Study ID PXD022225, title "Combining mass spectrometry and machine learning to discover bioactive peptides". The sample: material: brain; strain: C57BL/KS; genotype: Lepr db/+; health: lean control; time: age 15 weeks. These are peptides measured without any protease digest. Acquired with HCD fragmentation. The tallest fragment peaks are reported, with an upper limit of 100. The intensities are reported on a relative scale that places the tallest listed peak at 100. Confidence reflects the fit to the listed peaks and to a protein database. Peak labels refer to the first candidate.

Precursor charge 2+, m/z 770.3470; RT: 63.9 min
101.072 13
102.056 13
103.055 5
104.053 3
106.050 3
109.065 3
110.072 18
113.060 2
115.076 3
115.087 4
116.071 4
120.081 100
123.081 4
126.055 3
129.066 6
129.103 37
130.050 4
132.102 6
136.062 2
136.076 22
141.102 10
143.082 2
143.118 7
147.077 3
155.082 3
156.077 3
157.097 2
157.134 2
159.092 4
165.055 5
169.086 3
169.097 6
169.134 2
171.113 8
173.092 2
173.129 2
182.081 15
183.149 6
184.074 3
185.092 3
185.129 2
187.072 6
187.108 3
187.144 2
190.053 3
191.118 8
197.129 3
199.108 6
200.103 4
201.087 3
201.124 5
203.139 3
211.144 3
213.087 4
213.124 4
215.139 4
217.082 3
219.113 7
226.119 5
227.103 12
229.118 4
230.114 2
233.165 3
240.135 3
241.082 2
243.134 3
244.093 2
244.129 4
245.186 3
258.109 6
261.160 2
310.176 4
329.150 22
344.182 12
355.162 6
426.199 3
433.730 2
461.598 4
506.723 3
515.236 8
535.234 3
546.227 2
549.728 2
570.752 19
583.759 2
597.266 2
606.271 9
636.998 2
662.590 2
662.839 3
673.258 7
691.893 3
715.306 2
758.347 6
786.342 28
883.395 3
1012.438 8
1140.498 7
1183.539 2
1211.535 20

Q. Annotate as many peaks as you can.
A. 101.072 -> a2, 102.056 -> imm. E, 110.072 -> imm. H, 120.081 -> imm. F, 129.066 -> b2, 136.076 -> imm. Y, 182.081 -> y1, 183.149 -> int. LP-CO, 187.072 -> int. GE, 191.118 -> int. AF-CO, 199.108 -> int. PE-CO, 200.103 -> int. QA, 211.144 -> int. LP, 219.113 -> int. AF, 227.103 -> int. PE, 230.114 -> a3, 258.109 -> b3, 329.150 -> y2, 355.162 -> int. PEQ, 426.199 -> int. PEQA, 506.723 -> b9 2+, 570.752 -> b10 2+, 597.266 -> b11-H2O 2+, 606.271 -> b11 2+, 673.258 -> b6, 758.347 -> a7, 786.342 -> b7, 883.395 -> b8, 1012.438 -> b9, 1140.498 -> b10, 1183.539 -> a11, 1211.535 -> b11

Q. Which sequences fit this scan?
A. AGEYDHLPEQAFY
Probability: 0.99
Other candidates: nothing close

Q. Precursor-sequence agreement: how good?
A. Calculated m/z: 770.3412; error: +7.6 ppm.

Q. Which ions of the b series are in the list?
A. b2, b3, b6, b7, b8, b9, b10 and b11.